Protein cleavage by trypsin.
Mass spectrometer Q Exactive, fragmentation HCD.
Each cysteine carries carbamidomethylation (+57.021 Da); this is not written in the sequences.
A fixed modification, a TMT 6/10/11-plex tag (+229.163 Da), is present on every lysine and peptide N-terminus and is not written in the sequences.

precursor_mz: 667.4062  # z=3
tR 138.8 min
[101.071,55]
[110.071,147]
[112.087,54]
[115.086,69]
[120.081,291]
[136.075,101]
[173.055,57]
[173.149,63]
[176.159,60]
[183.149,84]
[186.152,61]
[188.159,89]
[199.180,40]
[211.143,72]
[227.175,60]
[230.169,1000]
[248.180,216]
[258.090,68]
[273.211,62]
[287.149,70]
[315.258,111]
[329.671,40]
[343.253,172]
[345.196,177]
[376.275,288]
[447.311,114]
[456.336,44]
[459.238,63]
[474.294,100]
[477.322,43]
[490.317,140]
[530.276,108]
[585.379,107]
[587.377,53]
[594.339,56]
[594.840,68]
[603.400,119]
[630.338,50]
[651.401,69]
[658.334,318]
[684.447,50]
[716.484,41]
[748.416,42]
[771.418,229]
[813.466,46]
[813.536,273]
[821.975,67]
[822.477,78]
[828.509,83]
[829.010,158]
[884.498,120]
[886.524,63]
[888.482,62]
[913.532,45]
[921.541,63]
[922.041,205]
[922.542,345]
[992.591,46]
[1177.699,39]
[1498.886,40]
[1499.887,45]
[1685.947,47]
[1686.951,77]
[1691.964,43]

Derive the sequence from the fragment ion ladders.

In neutral form, the 3+ precursor at m/z 667.4062 has a mass of 1999.197 Da.

Reading the y ions from the C-terminus, with water plus a proton (19.018) as the start:
y1 376.275: +357.257 = K(+229.16)
y2 490.317: +114.042 = N
y3 603.400: +113.083 = L/I
y4 716.484: +113.084 = L/I
y5 813.536: +97.052 = P
From the end of the y ladder to the whole peptide (MH+): 1186.67 = a gap, not read here

b ions: N-terminus first, starting mass one proton (1.007):
b1 345.196: +344.189 = D with the terminal +229.16
b(n) 459.238: +114.042 = perhaps N, or G + G
b(n) 530.276: +71.038 = A
b(n) 658.334: +128.058 = Q
b(n) 771.418: +113.084 = L/I
b(n) 884.498: +113.080 = L/I

Joining the ladders at b 884.498 and y 813.536: 303.18 = maybe F + R; order not shown

These singly charged ions give only part of the sequence: D<114.042>AQLL<303.18>PLLNK. Each L may be isoleucine.

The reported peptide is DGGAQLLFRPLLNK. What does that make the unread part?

- GG: calculated 114.043, observed 114.042
- FR: calculated 303.170, observed 303.18
The peptide's calculated mass is 1999.198 Da.

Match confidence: 0.99
Assigned peaks:
ion	m/z
y1	376.275
y2	490.317
y3	603.400
y4	716.484
y5	813.536
y13++	828.509
b1	345.196
b3	459.238
b4	530.276
b5	658.334
b6	771.418
b7	884.498
b9++	594.339
a5	630.338
imm Q	101.071
imm R-NH3	112.087
imm F	120.081
intact tag	230.169
b9++ isotope	594.840
y13++ isotope	829.010
Likely also present: ILEVFQK [z=2] - b2 456.336, b3 585.379, y3 651.401, b4 684.447, y6 992.591